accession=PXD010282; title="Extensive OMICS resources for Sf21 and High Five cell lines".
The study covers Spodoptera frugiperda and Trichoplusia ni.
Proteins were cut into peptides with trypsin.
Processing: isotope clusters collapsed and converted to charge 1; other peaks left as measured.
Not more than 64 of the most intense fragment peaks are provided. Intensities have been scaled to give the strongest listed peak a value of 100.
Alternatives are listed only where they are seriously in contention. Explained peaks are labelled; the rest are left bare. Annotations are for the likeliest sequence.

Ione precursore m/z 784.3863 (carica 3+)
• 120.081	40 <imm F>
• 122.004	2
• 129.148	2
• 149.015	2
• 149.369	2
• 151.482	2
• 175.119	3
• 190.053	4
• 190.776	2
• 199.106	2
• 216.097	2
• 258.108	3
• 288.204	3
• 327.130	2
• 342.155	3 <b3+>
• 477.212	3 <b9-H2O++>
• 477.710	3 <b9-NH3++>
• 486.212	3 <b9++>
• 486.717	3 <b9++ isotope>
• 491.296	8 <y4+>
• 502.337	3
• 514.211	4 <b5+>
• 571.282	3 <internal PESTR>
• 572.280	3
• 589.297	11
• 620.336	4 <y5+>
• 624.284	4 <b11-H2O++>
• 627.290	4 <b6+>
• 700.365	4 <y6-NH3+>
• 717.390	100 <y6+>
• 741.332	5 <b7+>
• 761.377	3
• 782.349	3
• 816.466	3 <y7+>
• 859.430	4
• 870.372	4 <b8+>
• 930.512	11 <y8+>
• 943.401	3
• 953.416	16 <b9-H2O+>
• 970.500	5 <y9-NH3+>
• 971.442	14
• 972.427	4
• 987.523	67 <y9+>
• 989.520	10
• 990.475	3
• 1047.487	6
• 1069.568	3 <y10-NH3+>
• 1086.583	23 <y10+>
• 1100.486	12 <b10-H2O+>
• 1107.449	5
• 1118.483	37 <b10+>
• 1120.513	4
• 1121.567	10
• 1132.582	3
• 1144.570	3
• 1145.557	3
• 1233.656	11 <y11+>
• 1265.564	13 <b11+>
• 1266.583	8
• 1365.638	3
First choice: GFHGDLNETFFVGNVPESTRK - 99%
Modifications: none
Error: +1.2 ppm
Share of listed intensity explained: 74%
Cleavages seen: 14 of 20
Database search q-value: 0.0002
Taxon: Trichoplusia ni